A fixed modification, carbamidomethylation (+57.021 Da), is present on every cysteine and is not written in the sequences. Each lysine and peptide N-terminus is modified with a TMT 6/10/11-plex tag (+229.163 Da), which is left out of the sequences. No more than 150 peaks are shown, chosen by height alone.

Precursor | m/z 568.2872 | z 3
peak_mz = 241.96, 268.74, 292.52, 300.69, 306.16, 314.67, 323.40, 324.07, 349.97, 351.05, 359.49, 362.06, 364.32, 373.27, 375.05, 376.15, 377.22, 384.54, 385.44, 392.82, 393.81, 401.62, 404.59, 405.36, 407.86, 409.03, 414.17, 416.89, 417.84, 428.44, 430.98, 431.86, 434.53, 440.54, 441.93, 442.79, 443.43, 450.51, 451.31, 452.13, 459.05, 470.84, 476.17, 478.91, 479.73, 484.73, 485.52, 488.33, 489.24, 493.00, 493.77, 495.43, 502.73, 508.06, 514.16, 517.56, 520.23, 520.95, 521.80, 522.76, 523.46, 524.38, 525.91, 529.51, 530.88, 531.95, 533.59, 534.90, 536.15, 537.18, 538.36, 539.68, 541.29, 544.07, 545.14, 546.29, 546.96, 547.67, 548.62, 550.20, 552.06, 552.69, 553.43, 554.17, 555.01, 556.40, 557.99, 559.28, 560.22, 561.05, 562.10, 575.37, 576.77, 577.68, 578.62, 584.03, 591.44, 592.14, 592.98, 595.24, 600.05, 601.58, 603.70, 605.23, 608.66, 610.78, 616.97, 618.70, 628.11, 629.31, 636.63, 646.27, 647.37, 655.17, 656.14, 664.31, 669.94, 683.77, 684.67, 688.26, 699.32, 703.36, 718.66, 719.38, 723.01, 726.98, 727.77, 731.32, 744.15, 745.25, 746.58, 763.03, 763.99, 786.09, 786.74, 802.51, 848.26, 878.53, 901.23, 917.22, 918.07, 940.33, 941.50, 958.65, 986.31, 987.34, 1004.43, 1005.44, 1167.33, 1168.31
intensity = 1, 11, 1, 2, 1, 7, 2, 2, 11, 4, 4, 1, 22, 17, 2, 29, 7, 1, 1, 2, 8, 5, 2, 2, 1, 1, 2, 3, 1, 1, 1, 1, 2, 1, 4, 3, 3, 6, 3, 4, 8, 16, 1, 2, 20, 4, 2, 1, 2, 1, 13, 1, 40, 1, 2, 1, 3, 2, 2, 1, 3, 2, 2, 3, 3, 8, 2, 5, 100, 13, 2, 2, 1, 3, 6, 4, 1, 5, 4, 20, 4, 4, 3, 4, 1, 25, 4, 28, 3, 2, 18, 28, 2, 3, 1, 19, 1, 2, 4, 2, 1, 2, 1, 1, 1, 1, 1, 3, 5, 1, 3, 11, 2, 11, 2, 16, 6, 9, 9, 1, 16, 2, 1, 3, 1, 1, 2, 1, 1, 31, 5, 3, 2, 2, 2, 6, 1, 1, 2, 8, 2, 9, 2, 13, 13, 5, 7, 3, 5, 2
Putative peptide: SNNTVGDSYCK
Confidence: 99%
Other possibilities: -
PTMs: only the fixed ones; Elemental formula: C65[13C]8H117N17[15N]2O25S; Precursor error: -0.0 ppm; Explained intensity: 55%; Bonds covered: 7 of 10; Neutral mass: 1701.840 Da
Fragment annotation:
268.74 → y2++
364.32 → b5-H2O++
373.27 → b5++
376.15 → y1
377.22 → y1 isotope
393.81 → y4++
414.17 → b2-NH3
470.84 → y6-H2O++
479.73 → y6++
493.77 → b8-H2O++
502.73 → b8++
536.15 → y2
537.18 → y2 isotope
545.14 → b3
575.37 → b9-H2O++
584.03 → b9++
646.27 → b4
647.37 → b4 isotope
655.17 → b10-H2O++
664.31 → b10++
699.32 → y3
745.25 → b5
917.22 → b7
918.07 → b7 isotope
940.33 → y6-H2O
941.50 → y6-H2O isotope
986.31 → b8-H2O
987.34 → b8-H2O isotope
1004.43 → b8
1005.44 → b8 isotope
1167.33 → b9
1168.31 → b9 isotope

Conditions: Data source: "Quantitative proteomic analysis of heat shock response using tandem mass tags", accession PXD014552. Organism: Saccharomyces cerevisiae. Recorded for this sample: run type: fraction series; method: TMT 2-plex, multinotch SPS-MS3, Orbitrap Fusion; fraction: fraction 14. Fragment m/z values are accurate only to about 0.5.